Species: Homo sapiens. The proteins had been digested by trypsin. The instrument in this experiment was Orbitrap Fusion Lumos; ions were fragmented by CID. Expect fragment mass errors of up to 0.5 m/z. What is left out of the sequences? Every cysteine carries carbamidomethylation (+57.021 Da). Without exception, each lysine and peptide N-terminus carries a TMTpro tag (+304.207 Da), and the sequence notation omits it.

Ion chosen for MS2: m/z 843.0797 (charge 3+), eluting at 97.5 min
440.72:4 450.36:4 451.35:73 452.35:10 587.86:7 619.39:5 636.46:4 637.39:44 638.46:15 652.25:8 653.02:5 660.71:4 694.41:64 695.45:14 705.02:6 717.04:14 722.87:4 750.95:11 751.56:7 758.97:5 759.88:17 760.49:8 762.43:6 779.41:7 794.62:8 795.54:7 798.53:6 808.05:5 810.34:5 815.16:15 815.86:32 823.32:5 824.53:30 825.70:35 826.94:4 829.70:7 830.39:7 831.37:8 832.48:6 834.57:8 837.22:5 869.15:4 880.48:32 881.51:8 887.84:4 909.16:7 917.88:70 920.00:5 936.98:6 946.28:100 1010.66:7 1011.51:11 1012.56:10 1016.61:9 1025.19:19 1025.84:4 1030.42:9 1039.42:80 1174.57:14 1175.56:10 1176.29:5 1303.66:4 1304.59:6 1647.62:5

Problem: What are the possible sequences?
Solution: TNMQTMYEQSEWGWK [very strong, 99%]

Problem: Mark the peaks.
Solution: 451.35 (y1), 452.35 (y1 isotope), 587.86 (b7++), 619.39 (y2-H2O), 637.39 (y2), 638.46 (y2 isotope), 652.25 (b8++), 694.41 (y3), 695.45 (y3 isotope), 750.95 (b10-H2O++), 758.97 (y9++), 759.88 (b10++), 762.43 (b4-NH3), 779.41 (b4), 824.53 (y10++ or b11++), 880.48 (y4 or b5), 917.88 (b12++), 936.98 (b13-H2O++), 946.28 (b13++), 1011.51 (b6), 1030.42 (b14-H2O++ or b14-NH3++), 1039.42 (b14++), 1174.57 (b7), 1175.56 (b7 isotope), 1303.66 (b8)

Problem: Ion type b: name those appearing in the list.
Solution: b4, b6, b7, b8, b10, b12, b13 and b14.